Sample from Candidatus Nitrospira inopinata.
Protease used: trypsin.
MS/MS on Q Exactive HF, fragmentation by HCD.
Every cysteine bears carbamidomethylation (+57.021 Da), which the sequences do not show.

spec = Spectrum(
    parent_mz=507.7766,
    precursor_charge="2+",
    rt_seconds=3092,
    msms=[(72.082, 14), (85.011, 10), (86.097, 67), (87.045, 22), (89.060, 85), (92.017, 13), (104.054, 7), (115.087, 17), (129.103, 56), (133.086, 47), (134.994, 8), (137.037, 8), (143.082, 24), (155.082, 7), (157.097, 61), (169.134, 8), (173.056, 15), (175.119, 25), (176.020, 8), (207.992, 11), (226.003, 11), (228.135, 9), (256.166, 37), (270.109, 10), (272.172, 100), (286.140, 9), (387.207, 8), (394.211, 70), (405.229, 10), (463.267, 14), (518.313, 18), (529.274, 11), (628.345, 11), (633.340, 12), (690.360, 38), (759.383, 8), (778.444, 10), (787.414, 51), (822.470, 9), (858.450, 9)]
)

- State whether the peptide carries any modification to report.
  Yes, the following: carbamylation on the N-terminus.

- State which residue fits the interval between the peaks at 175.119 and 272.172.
  A residue mass of 97.053, that of proline (P), matches the observed gap of 97.053.

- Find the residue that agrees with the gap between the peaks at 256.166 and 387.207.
  The difference is 131.041, which corresponds to methionine (M), residue mass 131.040.

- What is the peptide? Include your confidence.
  [Carbamyl]-VLMVAADPR
Estimated confidence: strong, 85%

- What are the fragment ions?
  immonium V 72.08
immonium L/I 86.10
immonium M 104.05
a1 115.09
b1 143.08
y1 175.12
b2 256.17
y2 272.17
b3 387.21
y5 529.27
b6 628.35
y7 759.38

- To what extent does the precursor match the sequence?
  From the calculated m/z, 507.7737, an error of +5.8 ppm follows.

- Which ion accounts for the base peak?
  Peak m/z 272.172 -> y2: the last 2 residues (PR), charge 1+.